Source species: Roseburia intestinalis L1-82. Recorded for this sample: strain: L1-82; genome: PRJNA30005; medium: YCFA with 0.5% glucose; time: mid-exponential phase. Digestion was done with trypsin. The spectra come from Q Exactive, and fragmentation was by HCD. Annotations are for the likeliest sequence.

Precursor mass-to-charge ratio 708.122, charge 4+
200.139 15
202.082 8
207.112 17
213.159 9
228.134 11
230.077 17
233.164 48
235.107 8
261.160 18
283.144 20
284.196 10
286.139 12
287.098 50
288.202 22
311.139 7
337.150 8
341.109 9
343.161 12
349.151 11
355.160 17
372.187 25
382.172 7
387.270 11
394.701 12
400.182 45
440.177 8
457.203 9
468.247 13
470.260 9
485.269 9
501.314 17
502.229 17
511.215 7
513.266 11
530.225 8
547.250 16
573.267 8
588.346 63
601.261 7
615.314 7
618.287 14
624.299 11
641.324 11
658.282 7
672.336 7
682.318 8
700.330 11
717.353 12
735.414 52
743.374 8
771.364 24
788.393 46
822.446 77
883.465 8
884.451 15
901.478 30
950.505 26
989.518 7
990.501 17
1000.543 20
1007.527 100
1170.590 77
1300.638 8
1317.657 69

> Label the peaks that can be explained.
y_2 +LR 288.202; y_3 +V 387.270; y_4 +N 501.314; y_5 +S 588.346; y_6 +F 735.414; y_7 +S 822.446; y_8 +Q 950.505; y_9 +G 1007.527; y_10 +Y 1170.590; y_11 +F 1317.657; b_2 +FI 261.160; b_5 +GND 547.250; b_6 +A 618.287; b_7 +V 717.353; b_8 +A 788.393; b_9 +L 901.478; b_10 +V 1000.543; y_9-H2O 989.518; y_9-NH3 990.501; y_11-NH3 1300.638; b_5-NH3 530.225; b_6-NH3 601.261; b_7-NH3 700.330; b_8-NH3 771.364; b_9-H2O 883.465; b_9-NH3 884.451; a_2 233.164; int NI-CO 200.139; int SN 202.082; int SF-CO 207.112; int LV 213.159; int NI 228.134; int ND 230.077; int SF 235.107; int FY-CO 283.144; int VAL 284.196; int DAV 286.139; int GND 287.098; int FY 311.139; int DNI 343.161; int YGQ 349.151; int IGND 400.182

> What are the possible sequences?
#1 FIGNDAVALVLGDNIFYGQSFSNVLR [very high]